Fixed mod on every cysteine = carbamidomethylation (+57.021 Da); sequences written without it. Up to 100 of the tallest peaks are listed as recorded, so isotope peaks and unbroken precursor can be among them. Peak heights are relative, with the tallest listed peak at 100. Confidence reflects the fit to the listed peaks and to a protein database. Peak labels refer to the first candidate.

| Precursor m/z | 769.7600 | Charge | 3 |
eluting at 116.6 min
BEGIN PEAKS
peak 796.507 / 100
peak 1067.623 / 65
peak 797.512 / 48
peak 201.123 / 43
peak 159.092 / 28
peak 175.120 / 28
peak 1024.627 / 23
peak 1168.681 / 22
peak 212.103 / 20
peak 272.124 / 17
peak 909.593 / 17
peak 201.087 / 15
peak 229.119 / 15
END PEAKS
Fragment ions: 175.12 [y1 +R], 796.51 [y7], 909.59 [y8 +L], 1024.63 [y9 +D], 201.12 [b2 +VT], 201.09 [internal-EA], 212.10 [internal-PN], 229.12 [internal-VE], 159.09 [imm W], 797.51 [y7 isotope]
Suggested sequence: VTWLNEQVEALDLPNVVVLR (fairly confident)
Mods: none
Chemical formula: C105H171N27O31
Monoisotopic mass: 2306.2634 Da
Precursor mass error: -2.3 ppm
Bond coverage: 5 of 19
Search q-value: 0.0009
Neutral mass: 2306.258 Da
Residues the ladder does not order: V1-T2, W3-L11, P14-L19

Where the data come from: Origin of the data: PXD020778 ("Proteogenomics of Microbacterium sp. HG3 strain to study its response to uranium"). Taxon: Microbacterium sp. Sample conditions: strain: HG3. Proteins were digested with trypsin. Instrument = Q Exactive HF.